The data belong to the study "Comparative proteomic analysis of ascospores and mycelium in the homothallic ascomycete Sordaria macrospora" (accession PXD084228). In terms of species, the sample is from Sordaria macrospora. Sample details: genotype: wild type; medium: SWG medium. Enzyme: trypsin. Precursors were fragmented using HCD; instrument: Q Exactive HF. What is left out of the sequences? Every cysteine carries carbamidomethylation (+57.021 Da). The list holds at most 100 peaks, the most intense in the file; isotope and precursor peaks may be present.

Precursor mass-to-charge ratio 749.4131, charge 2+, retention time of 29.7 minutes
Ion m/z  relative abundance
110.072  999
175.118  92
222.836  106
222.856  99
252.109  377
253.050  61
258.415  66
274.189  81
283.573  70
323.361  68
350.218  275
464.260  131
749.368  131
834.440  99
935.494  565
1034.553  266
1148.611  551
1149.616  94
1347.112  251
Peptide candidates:
- LVHNVTAFEAQIR: 90%
Elemental formula: C67H108N20O19 | Intensity explained: 79% | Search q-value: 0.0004 | Taxon: Sordaria macrospora | Precursor neutral mass: 1496.812 Da | Stretches of unproven order: L1-H3, A7-I12
Annotation: {"110.072": "imm. H", "935.494": "y8", "1148.611": "y10", "252.109": "internal HN", "350.218": "b3", "1034.553": "y9", "464.260": "b4", "834.440": "y7", "1149.616": "y10 isotope", "175.118": "y1"}